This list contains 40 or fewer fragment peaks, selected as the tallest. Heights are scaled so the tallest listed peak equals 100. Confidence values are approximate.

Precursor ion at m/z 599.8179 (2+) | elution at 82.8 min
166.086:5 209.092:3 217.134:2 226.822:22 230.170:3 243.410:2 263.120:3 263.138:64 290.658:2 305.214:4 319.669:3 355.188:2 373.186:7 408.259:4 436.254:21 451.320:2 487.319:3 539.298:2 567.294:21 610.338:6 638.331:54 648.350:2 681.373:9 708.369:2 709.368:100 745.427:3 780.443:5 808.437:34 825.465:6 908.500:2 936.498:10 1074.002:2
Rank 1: (+304.21)-MMAAVQPF
How sure: 99%
PTMs: a TMTpro tag on the N-terminus; Chemical formula: C48[13C]7H88N10[15N]2O13S2; Calculated mass: 1197.6211 Da; Backbone bonds with an ion: 7 of 7; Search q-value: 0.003; From protein: Vitamin B12-dependent ribonucleotide reductase (nrdJ, Q6MNP6); Species: Bdellovibrio bacteriovorus; Specificity: one end was not made by the enzyme
Identified fragments:
166.086 5 y1
209.092 3 ?
217.134 2 ?
226.822 22 ?
230.170 3 ?
243.410 2 ?
263.120 3 ?
263.138 64 y2
290.658 2 ?
305.214 4 intact tag
319.669 3 ?
355.188 2 ?
373.186 7 y3-H2O
408.259 4 a1
436.254 21 b1
451.320 2 ?
487.319 3 ?
539.298 2 a2
567.294 21 b2
610.338 6 a3
638.331 54 b3
648.350 2 ?
681.373 9 a4
708.369 2 ?
709.368 100 b4
745.427 3 ?
780.443 5 a5
808.437 34 b5
825.465 6 ?
908.500 2 a6
936.498 10 b6
1074.002 2 ?

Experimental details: Cleaved with trypsin. Instrument for these spectra: Orbitrap Fusion Lumos.